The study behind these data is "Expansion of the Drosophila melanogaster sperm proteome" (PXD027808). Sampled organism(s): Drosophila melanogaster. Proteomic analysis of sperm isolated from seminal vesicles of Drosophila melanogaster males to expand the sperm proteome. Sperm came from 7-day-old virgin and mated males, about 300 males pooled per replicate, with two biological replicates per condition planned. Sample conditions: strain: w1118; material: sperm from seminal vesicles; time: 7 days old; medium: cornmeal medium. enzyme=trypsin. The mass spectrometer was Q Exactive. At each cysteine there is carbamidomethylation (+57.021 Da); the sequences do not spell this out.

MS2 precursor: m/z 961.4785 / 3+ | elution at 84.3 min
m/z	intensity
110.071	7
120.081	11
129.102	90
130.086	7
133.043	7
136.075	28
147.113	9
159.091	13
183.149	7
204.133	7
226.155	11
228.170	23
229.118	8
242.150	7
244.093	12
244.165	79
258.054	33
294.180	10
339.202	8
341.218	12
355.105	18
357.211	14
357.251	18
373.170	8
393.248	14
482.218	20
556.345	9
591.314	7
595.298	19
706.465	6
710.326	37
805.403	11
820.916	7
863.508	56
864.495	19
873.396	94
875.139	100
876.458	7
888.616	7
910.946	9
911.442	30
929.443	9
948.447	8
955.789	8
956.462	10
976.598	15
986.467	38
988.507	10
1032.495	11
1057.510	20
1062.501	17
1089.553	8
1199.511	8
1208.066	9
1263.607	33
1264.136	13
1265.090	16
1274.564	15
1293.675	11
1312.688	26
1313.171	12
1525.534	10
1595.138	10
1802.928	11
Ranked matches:
1. VKESFDIENPDWEDAMLGHIAQLPK, probability 0.90
Modified residues: none
Formula: C129H196N32O41S
Intensity explained: 38%
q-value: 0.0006
Residues the ladder does not order: V1-K2, S4-F5, D6-I7, E8-N9, P10-E13, D14-M16, G18-I20, A21-Q22
Peak annotations: y1 (147.113), y2 (244.165), y3 (357.251), y5 (556.345), y8 (863.508), y9 (976.598), y12 (1293.675), y16^2+ (910.946), y18^2+ (1032.495), b2 (228.170), b3 (357.211), b5 (591.314), b9 (1062.501), b22^2+ (1263.607), y1-H2O (129.102), y1-NH3 (130.086), y2-H2O (226.155), b3-H2O (339.202), p-NH3^3+ (955.789), H immonium (110.071), F immonium (120.081), W immonium (159.091)